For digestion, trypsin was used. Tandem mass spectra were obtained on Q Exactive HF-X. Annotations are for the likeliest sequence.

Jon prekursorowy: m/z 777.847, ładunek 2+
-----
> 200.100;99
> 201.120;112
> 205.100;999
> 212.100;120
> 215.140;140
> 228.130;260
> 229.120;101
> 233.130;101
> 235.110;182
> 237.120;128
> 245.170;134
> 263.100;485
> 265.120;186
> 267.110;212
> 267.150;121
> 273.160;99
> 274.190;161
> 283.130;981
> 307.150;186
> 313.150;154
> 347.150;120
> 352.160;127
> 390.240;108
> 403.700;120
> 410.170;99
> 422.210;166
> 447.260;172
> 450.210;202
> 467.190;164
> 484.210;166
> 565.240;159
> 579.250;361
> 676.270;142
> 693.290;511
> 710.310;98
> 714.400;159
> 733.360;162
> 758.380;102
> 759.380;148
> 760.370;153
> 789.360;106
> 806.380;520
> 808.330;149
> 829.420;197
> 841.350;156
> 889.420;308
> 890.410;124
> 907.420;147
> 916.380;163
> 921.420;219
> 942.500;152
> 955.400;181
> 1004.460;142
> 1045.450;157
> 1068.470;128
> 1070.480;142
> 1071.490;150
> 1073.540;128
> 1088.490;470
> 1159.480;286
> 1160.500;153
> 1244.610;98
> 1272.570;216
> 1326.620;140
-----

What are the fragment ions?
283.130 y2
1088.490 y9
205.100 b2
352.160 b3
467.190 b4
916.380 b8
1045.450 b9
1159.480 b10
1272.570 b11
265.120 y2-H2O
1070.480 y9-H2O
1071.490 y9-NH3
313.150 int PNT
410.170 int FFD
450.210 int PNTH
579.250 int PNTHE
693.290 int PNTHEN

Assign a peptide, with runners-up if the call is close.
GFFDPNTHENLTY
Conf.: 0.99
Runners-up: nothing close

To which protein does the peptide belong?
Plectin (Plec, P30427), residues 2992 to 3004; it is shared, with other genes numbering 2.

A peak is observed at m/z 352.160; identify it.
The peak at m/z 352.160 comes from b3, that is, the first 3 residues (GFF), charge 1+.

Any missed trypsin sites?
No missed sites.